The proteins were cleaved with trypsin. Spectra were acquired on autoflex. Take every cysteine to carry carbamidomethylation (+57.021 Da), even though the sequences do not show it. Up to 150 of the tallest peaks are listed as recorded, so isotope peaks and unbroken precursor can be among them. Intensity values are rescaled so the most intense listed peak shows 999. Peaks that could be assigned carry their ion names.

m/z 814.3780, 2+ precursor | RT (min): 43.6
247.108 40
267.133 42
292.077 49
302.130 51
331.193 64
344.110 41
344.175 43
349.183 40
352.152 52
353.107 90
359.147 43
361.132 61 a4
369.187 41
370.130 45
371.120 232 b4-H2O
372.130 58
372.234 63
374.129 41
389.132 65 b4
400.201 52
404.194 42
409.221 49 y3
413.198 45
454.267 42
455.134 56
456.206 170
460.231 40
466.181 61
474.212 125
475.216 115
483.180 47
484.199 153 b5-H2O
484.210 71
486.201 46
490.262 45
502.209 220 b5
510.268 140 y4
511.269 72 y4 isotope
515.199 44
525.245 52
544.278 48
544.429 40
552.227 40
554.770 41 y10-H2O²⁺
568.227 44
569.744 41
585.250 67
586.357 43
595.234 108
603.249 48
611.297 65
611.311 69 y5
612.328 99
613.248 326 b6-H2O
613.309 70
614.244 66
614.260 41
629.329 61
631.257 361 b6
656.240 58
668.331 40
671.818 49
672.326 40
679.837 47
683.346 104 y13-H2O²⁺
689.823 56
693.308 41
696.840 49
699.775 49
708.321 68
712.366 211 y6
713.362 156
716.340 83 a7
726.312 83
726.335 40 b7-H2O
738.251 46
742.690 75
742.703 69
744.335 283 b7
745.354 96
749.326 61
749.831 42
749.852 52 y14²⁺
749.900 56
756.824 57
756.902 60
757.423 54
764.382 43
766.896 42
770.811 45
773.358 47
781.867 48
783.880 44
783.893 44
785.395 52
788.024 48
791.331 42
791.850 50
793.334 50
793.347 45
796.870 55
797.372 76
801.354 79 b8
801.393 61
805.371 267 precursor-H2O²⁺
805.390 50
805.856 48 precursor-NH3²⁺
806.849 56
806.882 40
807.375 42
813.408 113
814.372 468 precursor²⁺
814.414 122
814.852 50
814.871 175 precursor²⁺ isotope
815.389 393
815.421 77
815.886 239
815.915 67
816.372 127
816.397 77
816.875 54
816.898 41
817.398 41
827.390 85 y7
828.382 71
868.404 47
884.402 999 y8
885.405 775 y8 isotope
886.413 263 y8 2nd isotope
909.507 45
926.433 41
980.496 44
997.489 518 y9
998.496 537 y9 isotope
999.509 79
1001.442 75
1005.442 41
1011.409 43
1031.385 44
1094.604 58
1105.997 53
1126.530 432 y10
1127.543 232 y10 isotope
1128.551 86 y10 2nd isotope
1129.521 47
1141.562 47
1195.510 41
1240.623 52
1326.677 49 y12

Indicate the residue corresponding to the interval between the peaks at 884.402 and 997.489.
The separation is 113.087, consistent with leucine or isoleucine (L/I) at residue mass 113.084.

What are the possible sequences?
EDGSLEIGDTTTFSR
Probability correct: 99%